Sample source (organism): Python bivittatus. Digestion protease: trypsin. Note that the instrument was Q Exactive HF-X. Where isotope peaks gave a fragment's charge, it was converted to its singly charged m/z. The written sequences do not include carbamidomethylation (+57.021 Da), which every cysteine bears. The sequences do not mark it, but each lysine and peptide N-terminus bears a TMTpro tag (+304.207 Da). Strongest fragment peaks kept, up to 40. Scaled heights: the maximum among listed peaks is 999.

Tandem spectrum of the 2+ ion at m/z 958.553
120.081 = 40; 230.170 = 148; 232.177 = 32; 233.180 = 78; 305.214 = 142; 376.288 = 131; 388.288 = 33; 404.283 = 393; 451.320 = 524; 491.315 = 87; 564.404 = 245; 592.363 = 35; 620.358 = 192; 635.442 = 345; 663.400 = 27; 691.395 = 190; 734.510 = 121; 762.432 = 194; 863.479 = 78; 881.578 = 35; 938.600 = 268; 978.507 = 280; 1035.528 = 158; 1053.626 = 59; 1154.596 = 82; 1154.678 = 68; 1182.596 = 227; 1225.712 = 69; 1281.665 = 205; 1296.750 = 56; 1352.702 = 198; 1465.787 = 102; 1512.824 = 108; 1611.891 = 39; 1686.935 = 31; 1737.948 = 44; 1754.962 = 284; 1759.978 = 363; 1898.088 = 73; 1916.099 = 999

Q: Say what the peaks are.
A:
y1 451.32
y2 564.40
y3 635.44
y4 734.51
y5 881.58
y6 938.60
y7 1053.63
y8 1154.68
y9 1225.71
y10 1296.75
y12 1512.82
b1 404.28
b2 491.32
b3 620.36
b4 691.40
b5 762.43
b6 863.48
b7 978.51
b8 1035.53
b9 1182.60
b10 1281.67
b11 1352.70
b12 1465.79
a1 376.29
a3 592.36
a4 663.40
a9 1154.60
parent 1916.10
imm F 120.08
cleaved tag 305.21

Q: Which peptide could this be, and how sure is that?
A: VSEAATDGFVAIK
Conf.: 0.99